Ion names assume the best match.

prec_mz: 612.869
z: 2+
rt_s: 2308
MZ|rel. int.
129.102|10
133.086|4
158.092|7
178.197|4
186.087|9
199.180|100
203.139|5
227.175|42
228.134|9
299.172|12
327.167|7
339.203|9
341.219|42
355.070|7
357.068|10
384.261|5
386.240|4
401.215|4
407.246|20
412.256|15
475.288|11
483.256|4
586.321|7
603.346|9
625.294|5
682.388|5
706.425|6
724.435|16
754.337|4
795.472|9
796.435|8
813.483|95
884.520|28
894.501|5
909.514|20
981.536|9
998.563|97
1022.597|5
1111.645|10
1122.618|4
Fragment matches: y2 +IA 203.139, y5 +GSK 475.288, y6 +Q 603.346, y8 +PL 813.483, y8²⁺ 407.246, y9 +A 884.520, y10 +N 998.563, y11 +I 1111.645, b2 +II 227.175, b3 +N 341.219, b4 +A 412.256, b9 894.501, b10 +K 1022.597, y6-NH3 586.321, y8-H2O 795.472, y10-NH3 981.536, a2 199.180, a4 384.261, internal-NA-CO 158.092, internal-NA 186.087, internal-IN 228.134, internal-INA 299.172, internal-PLQ 339.203, internal-GSKI 386.240, internal-QGSK 401.215, internal-PLQGS 483.256
Putative IDs: {"IINAPLQGSKIA": "confident, 99%"}
Modified residues: none
Intensity explained: 84%
Bonds covered: 8 of 11
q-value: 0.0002
Protein: Uncharacterized protein (LOC112291799, A0A2K1JIX3)
Position in protein: 54-65
Neutral mass: 1223.723 Da
Order not fixed by the main ion series: P5-L6, G8-S9, I11-A12

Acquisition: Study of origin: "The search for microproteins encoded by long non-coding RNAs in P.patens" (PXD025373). The biological source of the sample is Physcomitrium patens. Sample details: material: gametophore; extract: endogenous peptides. Enzyme field: none; sample not digested. Acquisition: HCD on Q Exactive HF.